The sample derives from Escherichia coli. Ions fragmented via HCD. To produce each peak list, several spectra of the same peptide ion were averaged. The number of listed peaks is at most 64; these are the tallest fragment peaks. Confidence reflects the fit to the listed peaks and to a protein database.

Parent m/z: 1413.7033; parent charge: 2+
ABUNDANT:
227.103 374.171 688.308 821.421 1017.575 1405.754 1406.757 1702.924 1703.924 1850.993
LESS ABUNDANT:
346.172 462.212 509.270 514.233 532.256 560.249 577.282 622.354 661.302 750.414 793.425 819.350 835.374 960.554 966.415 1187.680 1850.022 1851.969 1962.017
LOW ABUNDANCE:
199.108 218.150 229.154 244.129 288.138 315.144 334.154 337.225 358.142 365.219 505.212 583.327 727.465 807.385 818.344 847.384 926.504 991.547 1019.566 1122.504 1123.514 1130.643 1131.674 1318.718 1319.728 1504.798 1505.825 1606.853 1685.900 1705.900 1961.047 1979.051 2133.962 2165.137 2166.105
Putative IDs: {"LMPEFWQF[Nitro]PTVSMGLGPIGAIYQAK": "confident"}
Modifications: nitration on F8
Elemental formula: C132H196N30O35S2
Calculated mass: 2825.3921 Da
Explained intensity: 54%
Bonds covered: 12 of 24
Residues the ladder does not order: L1-F8, P9-T10, P17-I18, G19-A20, Y22-Q23, A24-K25
Assignments: 218.150 y2, 358.142 internal-MPE, 374.171 internal-PEF, 462.212 internal-FWQ, 505.212 internal-MPEF, 509.270 y4, 560.249 internal-PEFW, 622.354 y5, 688.308 internal-PEFWQ, 750.414 y7, 960.554 y9, 1017.575 y10, 1130.643 y11, 1187.680 y12, 1318.718 y13, 1319.728 y13+i, 1405.754 y14, 1406.757 y14+i, 1504.798 y15, 1505.825 y15+i, 1685.900 y17-NH3, 1702.924 y17, 1703.924 y17+i